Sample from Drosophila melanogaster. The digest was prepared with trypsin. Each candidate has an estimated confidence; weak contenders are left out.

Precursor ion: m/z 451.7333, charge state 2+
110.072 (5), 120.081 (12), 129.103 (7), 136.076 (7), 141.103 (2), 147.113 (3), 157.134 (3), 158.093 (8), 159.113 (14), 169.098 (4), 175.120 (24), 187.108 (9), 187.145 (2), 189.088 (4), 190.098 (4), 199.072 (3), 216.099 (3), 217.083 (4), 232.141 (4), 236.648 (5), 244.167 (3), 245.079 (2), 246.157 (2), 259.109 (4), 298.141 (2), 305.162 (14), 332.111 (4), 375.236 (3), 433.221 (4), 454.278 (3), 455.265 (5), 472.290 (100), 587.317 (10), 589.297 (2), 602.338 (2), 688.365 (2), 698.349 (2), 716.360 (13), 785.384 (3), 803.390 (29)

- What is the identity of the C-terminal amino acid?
  Arginine, R.

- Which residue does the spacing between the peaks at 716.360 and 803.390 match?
  Peak-to-peak difference 87.030; matches serine (S), residue mass 87.032.

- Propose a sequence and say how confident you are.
  VSEDPSLR - confident

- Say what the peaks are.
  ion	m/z
y1	175.120
y3	375.236
y4	472.290
y4^2	236.648
y5	587.317
y6	716.360
y7	803.390
b2	187.108
y1-NH3	158.093
y4-H2O	454.278
y4-NH3	455.265
y6-H2O	698.349
y7-H2O	785.384
b2-H2O	169.098
b3-H2O	298.141
a2	159.113
internal-SE-CO	189.088
internal-SE-H2O	199.072
internal-SE	217.083
internal-ED	245.079
internal-SED	332.111

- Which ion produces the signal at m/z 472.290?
  m/z 472.290 is labelled y4, which refers to the last 4 residues (PSLR), charge 1+.